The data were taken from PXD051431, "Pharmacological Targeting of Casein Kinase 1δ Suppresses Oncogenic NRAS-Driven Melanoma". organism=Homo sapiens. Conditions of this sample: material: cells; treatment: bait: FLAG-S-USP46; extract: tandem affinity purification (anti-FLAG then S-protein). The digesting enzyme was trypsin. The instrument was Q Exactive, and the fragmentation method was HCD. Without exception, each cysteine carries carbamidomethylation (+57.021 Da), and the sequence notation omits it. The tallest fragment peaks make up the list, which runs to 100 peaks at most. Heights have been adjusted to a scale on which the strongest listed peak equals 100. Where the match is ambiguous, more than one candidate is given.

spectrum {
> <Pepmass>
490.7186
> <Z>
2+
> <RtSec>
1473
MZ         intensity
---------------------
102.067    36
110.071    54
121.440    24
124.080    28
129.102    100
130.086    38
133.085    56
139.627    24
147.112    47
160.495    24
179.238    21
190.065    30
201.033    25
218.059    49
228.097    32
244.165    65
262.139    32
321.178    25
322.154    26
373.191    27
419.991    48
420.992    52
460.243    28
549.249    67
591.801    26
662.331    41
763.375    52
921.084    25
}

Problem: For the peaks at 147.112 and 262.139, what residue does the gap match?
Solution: The residue mass of aspartate (D) is 115.027, which matches the gap of 115.027.

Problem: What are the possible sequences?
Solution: GCTLSAEDK
Estimated confidence: 0.99

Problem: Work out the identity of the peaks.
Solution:
- 129.102: y1-18
- 130.086: y1-17
- 147.112: y1
- 190.065: a2
- 218.059: b2
- 262.139: y2
- 373.191: y7-18^2
- 549.249: y5
- 662.331: y6
- 763.375: y7

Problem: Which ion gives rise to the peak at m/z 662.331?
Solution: You are looking at y6 at m/z 662.331, which corresponds to the last 6 residues (LSAEDK), charge 1+.

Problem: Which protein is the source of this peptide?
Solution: Guanine nucleotide-binding protein G(i) subunit alpha-3 (GNAI3, P08754), residues 2 to 10 (not unique: other genes encoding it, 1).